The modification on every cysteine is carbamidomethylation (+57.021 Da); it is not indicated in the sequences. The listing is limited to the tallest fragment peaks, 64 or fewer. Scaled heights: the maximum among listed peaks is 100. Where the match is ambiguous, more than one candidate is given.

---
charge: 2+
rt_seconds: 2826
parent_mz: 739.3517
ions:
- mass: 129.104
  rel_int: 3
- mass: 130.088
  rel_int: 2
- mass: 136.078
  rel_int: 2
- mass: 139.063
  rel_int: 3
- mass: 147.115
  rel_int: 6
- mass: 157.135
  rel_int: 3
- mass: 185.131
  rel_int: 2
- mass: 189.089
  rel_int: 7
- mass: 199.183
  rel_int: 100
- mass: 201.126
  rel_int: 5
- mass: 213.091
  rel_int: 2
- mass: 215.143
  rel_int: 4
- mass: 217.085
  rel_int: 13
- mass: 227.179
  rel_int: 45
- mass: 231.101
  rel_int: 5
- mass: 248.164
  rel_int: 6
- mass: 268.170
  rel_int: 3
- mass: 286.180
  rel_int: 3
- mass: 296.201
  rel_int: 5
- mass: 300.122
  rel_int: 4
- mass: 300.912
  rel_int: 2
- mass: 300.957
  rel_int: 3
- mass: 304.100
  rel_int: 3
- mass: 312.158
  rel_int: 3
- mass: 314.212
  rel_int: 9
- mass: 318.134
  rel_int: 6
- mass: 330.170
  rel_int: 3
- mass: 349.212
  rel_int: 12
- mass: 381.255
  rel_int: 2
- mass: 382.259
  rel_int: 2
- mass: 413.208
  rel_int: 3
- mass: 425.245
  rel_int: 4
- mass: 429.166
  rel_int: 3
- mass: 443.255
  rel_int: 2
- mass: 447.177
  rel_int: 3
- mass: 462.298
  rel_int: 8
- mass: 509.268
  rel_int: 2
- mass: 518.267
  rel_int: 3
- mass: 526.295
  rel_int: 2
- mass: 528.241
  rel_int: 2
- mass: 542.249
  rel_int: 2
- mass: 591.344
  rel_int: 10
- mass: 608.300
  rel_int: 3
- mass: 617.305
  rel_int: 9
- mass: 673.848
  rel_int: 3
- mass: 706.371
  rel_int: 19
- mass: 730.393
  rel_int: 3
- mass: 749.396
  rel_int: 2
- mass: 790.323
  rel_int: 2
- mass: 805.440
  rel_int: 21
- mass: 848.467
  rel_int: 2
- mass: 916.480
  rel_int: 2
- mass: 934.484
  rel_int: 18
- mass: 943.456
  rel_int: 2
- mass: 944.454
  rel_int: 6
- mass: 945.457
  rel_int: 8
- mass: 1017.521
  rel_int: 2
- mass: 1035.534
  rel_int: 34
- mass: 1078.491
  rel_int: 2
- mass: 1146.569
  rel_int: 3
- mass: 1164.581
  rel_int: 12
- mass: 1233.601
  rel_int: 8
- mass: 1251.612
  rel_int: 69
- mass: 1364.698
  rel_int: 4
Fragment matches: 147.115: y1 +K, 749.396: y7, 848.467: y8 +V, 304.100: b3 +GMD, 130.088: y1-NH3, 314.212: y3-NH3, 136.078: Y immonium
Call: GMDYYVAM[+15.9949]EAALK, 90%
Molecular formula: C65H100N14O21S2
Calculated monoisotopic mass: 1476.6629 Da
Explained intensity: 5%
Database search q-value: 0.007
Observed mass: 1476.689 Da

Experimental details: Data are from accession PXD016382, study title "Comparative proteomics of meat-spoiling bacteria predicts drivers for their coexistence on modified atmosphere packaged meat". Experimental condition: material: bacterial cells; medium: meat simulation medium; time: exponential growth phase. Protease: trypsin. The measurements used Q Exactive HF-X as the mass spectrometer and HCD for fragmentation.